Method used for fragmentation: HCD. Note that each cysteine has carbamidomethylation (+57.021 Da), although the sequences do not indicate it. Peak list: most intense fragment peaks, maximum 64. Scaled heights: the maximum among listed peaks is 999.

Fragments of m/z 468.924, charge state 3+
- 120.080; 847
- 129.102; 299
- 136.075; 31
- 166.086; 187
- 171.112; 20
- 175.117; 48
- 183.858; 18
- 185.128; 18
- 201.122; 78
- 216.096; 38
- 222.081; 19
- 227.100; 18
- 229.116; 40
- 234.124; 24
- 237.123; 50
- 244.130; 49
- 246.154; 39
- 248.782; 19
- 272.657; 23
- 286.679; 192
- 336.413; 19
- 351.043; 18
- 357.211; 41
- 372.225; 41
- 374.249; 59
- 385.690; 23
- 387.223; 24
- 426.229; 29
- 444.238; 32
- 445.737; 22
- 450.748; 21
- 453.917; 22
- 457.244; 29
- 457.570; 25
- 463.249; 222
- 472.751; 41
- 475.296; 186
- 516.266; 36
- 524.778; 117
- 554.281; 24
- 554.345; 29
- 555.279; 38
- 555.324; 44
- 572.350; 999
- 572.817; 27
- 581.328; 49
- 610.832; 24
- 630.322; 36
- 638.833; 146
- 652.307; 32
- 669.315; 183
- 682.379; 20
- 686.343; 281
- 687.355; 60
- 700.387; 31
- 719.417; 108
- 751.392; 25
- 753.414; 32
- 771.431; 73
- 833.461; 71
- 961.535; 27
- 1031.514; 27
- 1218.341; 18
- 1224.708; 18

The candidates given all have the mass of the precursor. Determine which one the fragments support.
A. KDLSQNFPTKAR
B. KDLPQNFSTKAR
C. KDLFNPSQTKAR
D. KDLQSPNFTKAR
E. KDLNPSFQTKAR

Pick A, KDLSQNFPTKAR. b and y ions matched: 17 for A, 11 for B, 11 for C, 12 for D and 11 for E.

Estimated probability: 0.99
Labelled peaks: y5 572.350; imm F 120.080; b6 686.343; prec-NH3+++ 463.249; y5++ 286.679; y4 475.296; b6-NH3 669.315; y11++ 638.833; y9++ 524.778; y6 719.417; LS internal 201.122; y7 833.461; y3 374.249; y10++ 581.328; b2 244.130; y1 175.117; y5-NH3 555.324; b3 357.211; y8-NH3++ 472.751; DL internal 229.116; y2 246.154; SQ internal 216.096; b5-NH3 555.279; b9++ 516.266; y11-NH3++ 630.322; b4 444.238; y5-H2O 554.345; b4-H2O 426.229; b9 1031.514; b2-NH3 227.100